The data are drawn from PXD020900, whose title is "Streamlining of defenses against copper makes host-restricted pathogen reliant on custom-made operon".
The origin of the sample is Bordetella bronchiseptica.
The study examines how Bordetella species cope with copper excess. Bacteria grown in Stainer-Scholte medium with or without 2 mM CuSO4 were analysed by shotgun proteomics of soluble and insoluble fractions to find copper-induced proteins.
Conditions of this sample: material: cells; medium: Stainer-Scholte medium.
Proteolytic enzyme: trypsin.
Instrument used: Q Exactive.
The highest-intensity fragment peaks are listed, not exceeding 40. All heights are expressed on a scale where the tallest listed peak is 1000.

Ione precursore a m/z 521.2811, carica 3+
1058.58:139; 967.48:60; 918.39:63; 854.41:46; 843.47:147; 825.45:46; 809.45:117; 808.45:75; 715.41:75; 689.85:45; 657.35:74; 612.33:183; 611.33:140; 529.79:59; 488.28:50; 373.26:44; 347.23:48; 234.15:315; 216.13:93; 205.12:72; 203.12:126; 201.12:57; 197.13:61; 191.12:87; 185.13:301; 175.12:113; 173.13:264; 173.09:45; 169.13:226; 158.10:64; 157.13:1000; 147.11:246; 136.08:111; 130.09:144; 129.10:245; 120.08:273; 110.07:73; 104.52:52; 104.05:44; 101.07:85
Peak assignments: 147.11 [y1 +K], 234.15 [y2 +S], 347.23 [y3 +L], 1058.58 [y9], 529.79 [y9^2+], 185.13 [b2 +AL], 129.10 [y1-H2O], 130.09 [y1-NH3], 216.13 [y2-H2O], 157.13 [a2], 173.09 [internal AT], 173.13 [internal LS-CO], 201.12 [internal LS], 104.05 [imm(M)]
Sequence: ALATM[Oxidation]PSREELLSK
Confidence in the match: fairly high
Not ruled out: none close
Modified residues: oxidation on M5
Calculated mass: 1560.8181 Da
Explained intensity: 54%
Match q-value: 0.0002
Source protein: Large ribosomal subunit protein uL10 (rplJ, Q7WRE1)
Observed mass: 1560.821 Da
Residues the ladder does not order: A1-L2, A3-M5, P6-L11